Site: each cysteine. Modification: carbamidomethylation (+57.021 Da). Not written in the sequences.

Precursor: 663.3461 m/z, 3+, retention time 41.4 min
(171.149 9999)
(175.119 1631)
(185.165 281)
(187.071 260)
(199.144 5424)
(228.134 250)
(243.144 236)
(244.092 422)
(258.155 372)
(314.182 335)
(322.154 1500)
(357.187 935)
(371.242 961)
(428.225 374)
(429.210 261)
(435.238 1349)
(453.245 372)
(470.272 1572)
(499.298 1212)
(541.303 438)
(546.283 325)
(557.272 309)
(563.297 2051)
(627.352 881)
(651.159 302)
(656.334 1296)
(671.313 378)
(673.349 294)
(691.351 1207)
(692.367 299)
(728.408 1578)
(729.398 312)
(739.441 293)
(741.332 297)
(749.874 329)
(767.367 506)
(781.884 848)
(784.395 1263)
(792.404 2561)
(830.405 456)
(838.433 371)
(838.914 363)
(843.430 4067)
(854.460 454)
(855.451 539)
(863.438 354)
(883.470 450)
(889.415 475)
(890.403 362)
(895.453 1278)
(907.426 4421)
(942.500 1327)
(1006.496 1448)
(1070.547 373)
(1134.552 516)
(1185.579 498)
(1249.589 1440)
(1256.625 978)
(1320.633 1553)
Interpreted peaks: 175.119 y1; 322.154 y2; 435.238 y3; 563.297 y4; 691.351 y5; 792.404 y6; 907.426 y7; 1006.496 y8; 1134.552 y9; 1249.589 y10; 1320.633 y11; 781.884 y12^2; 838.914 y13^2; 895.453 y14^2; 199.144 b2; 739.441 b6; 854.460 b7; 541.303 b9^2; 258.155 y2-CH4SO; 371.242 y3-CH4SO; 499.298 y4-CH4SO; 627.352 y5-CH4SO; 728.408 y6-CH4SO; 843.430 y7-CH4SO; 889.415 y7-H2O; 890.403 y7-NH3; 942.500 y8-CH4SO; 1185.579 y10-CH4SO; 1256.625 y11-CH4SO; 830.405 y13-NH3^2; 171.149 a2; 187.071 internal AD; 228.134 internal LN; 244.092 internal DQ; 314.182 internal K(gg)A; 357.187 internal NK(gg); 428.225 internal NK(gg)A; 429.210 internal K(gg)AD; 470.272 internal LNK(gg)
Possible peptides: {"VVLNK(gg)ADQVDTQQLM(ox)R": "near certain, 99%"}
PTMs: a diglycine remnant of ubiquitin on K5 and oxidation on M15 | Monoisotopic mass: 1987.0157 Da | Mass error: +0.4 ppm | Intensity explained: 86% | Cleavages seen: 14 of 15 | Organism: Mus musculus | Residues whose order the peaks leave open: none

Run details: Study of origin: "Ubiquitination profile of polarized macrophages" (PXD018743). Species sampled: Mus musculus. The study profiles protein ubiquitination in mouse macrophages polarized by different stimuli. Macrophages treated with PBS (control), LPS (pro-inflammatory) or IL-4 (alternative stimulation) were subjected to ubiquitin-remnant (K-ε-GG) peptide enrichment and label-free LC-MS/MS, one run per condition. Sample conditions: material: macrophages; treatment: lipopolysaccharide; extract: K-ε-GG ubiquitin remnant peptide enrichment. The peptides result from digestion with trypsin. Run on Q Exactive, fragmented with HCD.